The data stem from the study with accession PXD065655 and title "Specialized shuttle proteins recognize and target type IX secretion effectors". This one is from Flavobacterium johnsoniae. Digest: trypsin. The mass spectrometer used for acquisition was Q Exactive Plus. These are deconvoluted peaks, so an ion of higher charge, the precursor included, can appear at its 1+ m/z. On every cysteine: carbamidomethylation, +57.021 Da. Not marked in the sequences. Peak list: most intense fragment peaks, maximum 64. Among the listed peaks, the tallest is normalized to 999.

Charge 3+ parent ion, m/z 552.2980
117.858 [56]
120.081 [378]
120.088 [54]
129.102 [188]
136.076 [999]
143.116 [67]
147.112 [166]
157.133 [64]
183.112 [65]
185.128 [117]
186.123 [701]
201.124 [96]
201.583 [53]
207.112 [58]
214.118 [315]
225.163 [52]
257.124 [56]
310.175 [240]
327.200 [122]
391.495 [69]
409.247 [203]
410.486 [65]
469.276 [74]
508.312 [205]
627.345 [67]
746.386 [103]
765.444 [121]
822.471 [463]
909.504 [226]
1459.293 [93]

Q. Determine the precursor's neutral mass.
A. The value is 1653.872 Da, the product of (m/z − 1.00728) and 3.

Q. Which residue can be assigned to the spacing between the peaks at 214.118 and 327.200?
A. Between the peaks lies a gap of 113.082, matching leucine or isoleucine (L/I), for which the residue mass is 113.084.

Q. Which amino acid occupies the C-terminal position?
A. Lysine, K.

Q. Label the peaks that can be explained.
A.
y1 147.112
y2 310.175
y3 409.247
y4 508.312
y7 765.444
y8 822.471
y9 909.504
b2 214.118
b3 327.200
b5 469.276
b7 746.386
y1-H2O 129.102
a2 186.123
internal IA-CO 157.133
internal SI-H2O 183.112
internal IA 185.128
internal SI 201.124
internal AAN 257.124
Y immonium 136.076

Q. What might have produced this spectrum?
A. NVIAANYSGGSIVVYK
Reliability: 0.99

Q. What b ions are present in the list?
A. b2, b3, b5 and b7.

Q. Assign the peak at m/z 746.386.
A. The ion observed at m/z 746.386 is b7. It represents the first 7 residues (NVIAANY), charge 1+.